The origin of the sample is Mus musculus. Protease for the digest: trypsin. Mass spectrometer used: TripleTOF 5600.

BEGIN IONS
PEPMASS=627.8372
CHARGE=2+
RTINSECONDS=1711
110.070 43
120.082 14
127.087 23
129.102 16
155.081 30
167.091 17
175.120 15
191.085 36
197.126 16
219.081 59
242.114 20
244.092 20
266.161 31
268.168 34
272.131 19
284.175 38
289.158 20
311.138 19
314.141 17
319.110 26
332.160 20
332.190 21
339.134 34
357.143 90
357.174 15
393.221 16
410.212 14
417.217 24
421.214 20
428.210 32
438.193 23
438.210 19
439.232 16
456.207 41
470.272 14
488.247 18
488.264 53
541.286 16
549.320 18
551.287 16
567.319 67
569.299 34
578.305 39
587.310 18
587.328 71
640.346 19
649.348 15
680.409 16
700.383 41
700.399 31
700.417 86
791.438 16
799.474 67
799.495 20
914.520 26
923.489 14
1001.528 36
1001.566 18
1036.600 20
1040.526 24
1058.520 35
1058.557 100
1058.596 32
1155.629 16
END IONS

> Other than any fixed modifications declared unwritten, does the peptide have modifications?
Yes. Modification list: oxidation on M1.

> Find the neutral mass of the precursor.
1253.660 Da, i.e. (m/z − 1.00728) × 2.

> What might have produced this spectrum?
M(+15.99)ALDQIPSVHK
Conf.: 90%

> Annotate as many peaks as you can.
{"110.070": "immonium H", "129.102": "y1-18", "155.081": "b2-64", "191.085": "a2", "219.081": "b2", "266.161": "y2-18", "268.168": "b3-64", "284.175": "y2", "332.160": "b3", "332.190": "y6-17^2", "470.272": "y4", "549.320": "y5-18", "567.319": "y5", "680.409": "y6", "791.438": "y7-17", "923.489": "y8"}

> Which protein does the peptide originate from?
Intraflagellar transport protein 88 homolog (Ift88, Q61371), residues 257 to 267.

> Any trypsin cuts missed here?
Missed cleavages: none.

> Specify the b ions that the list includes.
b2 and b3.